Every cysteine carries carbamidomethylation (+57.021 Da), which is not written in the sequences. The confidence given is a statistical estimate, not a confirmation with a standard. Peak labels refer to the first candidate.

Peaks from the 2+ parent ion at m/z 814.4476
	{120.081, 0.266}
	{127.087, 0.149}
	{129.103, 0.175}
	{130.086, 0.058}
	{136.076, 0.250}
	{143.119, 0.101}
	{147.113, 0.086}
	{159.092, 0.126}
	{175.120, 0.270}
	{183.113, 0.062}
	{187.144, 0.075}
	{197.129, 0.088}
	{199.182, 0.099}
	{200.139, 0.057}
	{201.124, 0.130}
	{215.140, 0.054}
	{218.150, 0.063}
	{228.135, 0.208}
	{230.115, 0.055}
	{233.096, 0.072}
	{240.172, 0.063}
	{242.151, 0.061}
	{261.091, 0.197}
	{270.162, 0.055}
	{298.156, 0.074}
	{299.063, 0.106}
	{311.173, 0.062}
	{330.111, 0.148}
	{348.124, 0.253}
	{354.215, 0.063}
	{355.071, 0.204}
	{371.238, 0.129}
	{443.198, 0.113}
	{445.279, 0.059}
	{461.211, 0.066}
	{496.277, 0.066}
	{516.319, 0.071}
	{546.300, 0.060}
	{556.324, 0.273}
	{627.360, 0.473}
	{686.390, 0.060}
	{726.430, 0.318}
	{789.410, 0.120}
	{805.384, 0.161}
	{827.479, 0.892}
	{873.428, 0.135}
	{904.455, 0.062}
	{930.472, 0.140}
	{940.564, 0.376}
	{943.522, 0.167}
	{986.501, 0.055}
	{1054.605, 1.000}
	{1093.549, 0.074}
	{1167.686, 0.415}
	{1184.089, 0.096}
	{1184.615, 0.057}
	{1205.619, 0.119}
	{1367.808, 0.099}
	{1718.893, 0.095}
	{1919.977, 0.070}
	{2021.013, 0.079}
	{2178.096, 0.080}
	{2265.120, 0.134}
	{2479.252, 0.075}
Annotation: {"1054.605": "y11+", "827.479": "y9+", "627.360": "y7+", "1167.686": "y12+", "940.564": "y10+", "726.430": "y8+", "556.324": "y6+", "175.120": "y1+", "348.124": "b3+", "228.135": "internal LN", "261.091": "b2+", "330.111": "b3-H2O+", "201.124": "internal SL", "371.238": "y3+", "443.198": "b4-H2O+", "1367.808": "y14+", "197.129": "internal PV", "187.144": "internal LT-CO", "233.096": "a2+", "461.211": "b4+", "354.215": "y3-NH3+", "183.113": "internal SL-H2O", "200.139": "internal LN-CO", "215.140": "internal LT"}
Call: MESLLNLTVAGGAPVR, 0.99
Modified residues: none
Formula: C70H122N20O22S
Calculated monoisotopic mass: 1626.8763 Da
From protein: 3',5'-cyclic adenosine monophosphate phosphodiesterase CpdA (cpdA, A0ABD0BME6)
Residues: 1-16
Taxon: Enterobacter cloacae
Neutral mass: 1626.881 Da

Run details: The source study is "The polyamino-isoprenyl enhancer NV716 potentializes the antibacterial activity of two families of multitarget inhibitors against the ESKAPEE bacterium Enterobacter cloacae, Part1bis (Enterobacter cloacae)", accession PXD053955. The sample material stems from Enterobacter cloacae. Conditions of this sample: strain: ATCC 23355; material: cell lysate; extract: streptavidin enrichment of click-labelled proteins. The protein sample was treated with trypsin for digestion. The spectra were recorded on Q Exactive Plus. Where isotope peaks gave a fragment's charge, it was converted to its singly charged m/z.